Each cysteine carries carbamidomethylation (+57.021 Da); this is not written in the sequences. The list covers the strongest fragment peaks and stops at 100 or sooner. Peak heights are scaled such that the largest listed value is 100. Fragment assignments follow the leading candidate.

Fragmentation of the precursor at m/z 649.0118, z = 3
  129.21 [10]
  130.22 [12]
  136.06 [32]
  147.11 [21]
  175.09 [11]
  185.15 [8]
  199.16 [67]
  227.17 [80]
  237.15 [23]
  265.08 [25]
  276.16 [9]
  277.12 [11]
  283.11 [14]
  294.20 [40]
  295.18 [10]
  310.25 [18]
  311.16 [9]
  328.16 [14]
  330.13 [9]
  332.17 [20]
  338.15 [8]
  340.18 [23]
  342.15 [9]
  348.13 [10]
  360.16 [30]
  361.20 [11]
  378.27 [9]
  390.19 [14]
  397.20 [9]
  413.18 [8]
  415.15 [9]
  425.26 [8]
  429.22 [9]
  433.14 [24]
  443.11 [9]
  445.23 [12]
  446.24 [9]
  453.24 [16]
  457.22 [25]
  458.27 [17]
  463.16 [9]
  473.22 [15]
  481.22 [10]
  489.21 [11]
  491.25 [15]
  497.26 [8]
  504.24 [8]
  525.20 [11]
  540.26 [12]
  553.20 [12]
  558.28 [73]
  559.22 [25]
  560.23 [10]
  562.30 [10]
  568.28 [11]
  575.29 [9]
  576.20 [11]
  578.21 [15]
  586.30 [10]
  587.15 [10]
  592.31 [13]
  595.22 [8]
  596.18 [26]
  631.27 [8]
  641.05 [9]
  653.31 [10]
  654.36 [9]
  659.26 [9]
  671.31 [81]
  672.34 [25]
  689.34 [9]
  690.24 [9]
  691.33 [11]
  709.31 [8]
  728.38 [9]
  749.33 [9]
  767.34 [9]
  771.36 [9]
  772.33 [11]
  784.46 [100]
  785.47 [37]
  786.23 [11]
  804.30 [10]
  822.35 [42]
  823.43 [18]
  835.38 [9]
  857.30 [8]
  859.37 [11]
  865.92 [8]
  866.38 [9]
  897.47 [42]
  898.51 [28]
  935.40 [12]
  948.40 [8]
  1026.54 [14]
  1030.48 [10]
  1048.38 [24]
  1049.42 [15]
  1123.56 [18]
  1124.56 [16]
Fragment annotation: 136.06 [imm. Y], 147.11 [y1], 199.16 [a2], 227.17 [b2], 276.16 [y2-H2O], 277.12 [y2-NH3], 294.20 [y2], 390.19 [b3], 457.22 [y3], 473.22 [b4-H2O], 491.25 [b4], 540.26 [y4-H2O], 558.28 [y4], 559.22 [y4 M+1], 562.30 [y9 2+], 592.31 [b5], 653.31 [y5-H2O], 671.31 [y5], 672.34 [y5 M+1], 689.34 [b6-H2O], 784.46 [y6], 785.47 [y6 M+1], 822.35 [b7], 823.43 [b7 M+1], 897.47 [y7], 898.51 [y7 M+1], 1026.54 [y8], 1030.48 [b9-H2O], 1048.38 [b9], 1049.42 [b9 M+1], 1123.56 [y9], 1124.56 [y9 M+1]
Candidate: ILYTTDDPEILLTYFK
Confidence: almost certain
Competing matches: -
PTMs: none; Chemical formula: C93H141N17O28; Precursor mass error: +0.2 ppm; Matched intensity: 55%; Cleavages seen: 13 of 15; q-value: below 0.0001; Protein match: Phosphoribosylaminoimidazole-succinocarboxamide synthase (purC, Q10VV0); Location: 14-29; Protein's organism: Trichodesmium erythraeum; Order not fixed by the main ion series: none

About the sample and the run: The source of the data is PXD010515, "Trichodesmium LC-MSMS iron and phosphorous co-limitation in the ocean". Material from Trichodesmium erythraeum IMS101 was analysed. Sample conditions: strain: IMS101. Enzymatic digestion was performed using trypsin. Recorded on Orbitrap Fusion. MS2 resolution: low (0.5 m/z tolerance).